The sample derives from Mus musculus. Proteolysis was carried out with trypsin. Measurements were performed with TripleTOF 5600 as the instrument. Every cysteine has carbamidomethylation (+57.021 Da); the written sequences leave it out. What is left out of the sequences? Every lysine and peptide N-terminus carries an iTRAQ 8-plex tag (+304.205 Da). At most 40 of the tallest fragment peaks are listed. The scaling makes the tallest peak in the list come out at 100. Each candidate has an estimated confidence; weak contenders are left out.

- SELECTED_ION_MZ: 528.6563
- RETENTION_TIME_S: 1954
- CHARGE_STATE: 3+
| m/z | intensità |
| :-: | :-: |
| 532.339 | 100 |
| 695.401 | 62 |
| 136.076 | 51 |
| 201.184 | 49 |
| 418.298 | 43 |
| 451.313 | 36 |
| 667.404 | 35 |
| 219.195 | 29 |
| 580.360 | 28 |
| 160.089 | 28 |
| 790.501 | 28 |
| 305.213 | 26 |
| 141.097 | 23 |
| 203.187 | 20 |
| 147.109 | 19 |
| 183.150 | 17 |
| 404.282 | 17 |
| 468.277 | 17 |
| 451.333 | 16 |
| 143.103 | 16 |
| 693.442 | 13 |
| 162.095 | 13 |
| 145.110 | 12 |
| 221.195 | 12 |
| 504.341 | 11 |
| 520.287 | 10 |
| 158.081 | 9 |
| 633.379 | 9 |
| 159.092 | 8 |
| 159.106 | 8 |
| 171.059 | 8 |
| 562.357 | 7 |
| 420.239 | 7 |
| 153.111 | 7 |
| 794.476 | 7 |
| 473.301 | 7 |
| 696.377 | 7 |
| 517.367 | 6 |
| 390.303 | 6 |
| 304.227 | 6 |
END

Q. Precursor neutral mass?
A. Multiplying (m/z − 1.00728) by 3 gives a neutral mass of 1582.947 Da.

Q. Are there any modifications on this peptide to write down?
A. No reportable modification.

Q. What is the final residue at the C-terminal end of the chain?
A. Lysine, symbol K.

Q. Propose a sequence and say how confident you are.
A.
1. LNYVPLEK (99%)

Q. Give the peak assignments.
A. 451.313 y(1) +K, 580.360 y(2) +E, 693.442 y(3) +L, 790.501 y(4) +P, 418.298 b(1) +L, 532.339 b(2) +N, 695.401 b(3) +Y, 794.476 b(4) +V, 562.357 y(2)-H2O, 390.303 a(1), 504.341 a(2), 667.404 a(3), 136.076 immonium Y, 305.213 cleaved tag